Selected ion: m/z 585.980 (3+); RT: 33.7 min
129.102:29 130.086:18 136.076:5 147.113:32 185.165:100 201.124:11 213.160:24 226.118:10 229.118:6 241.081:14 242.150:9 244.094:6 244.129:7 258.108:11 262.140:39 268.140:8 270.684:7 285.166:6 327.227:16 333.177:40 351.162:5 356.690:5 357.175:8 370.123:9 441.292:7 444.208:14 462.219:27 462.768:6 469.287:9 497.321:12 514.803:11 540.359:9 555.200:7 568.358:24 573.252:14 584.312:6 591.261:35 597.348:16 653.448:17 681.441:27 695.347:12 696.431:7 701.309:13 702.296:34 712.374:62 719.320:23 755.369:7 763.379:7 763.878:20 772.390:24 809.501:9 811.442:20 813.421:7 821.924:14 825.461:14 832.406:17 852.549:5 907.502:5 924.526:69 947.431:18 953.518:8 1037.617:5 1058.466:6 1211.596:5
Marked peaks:
* 129.102 = y1-H2O
* 130.086 = y1-NH3
* 147.113 = y1
* 185.165 = a2
* 201.124 = DL-CO internal
* 213.160 = b2
* 229.118 = DL internal
* 242.150 = LQ internal
* 244.094 = QD internal
* 244.129 = y2-H2O
* 258.108 = QE internal
* 262.140 = y2
* 285.166 = QR internal
* 333.177 = y3
* 351.162 = y6-H2O^2
* 357.175 = LQD internal
* 444.208 = y4-H2O
* 462.219 = y4
* 462.768 = b8^2
* 469.287 = QRAL internal
* 497.321 = b4
* 540.359 = a5
* 568.358 = b5
* 573.252 = y5-H2O
* 591.261 = y5
* 653.448 = a6
* 681.441 = b6
* 701.309 = y6-H2O
* 702.296 = y6-NH3
* 719.320 = y6
* 763.379 = y13-H2O^2
* 763.878 = y13-NH3^2
* 772.390 = y13^2
* 809.501 = b7
* 821.924 = y14^2
* 832.406 = y7
* 907.502 = b8-NH3
* 924.526 = b8
* 947.431 = y8
* 1037.617 = b9
* 1058.466 = y9-NH3
Assignment: LVQRALQDLQEEADK (very high, 99%)
Formula: C74H126N22O27; Monoisotopic mass: 1754.9163 Da; Share of listed intensity explained: 75%; Backbone bonds with an ion: 13 of 14; Measured neutral mass: 1754.918 Da; Order taken from the database: Q3-R4

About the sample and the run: The sample: run type: standard. These are HCD spectra. Source: synthetic peptides.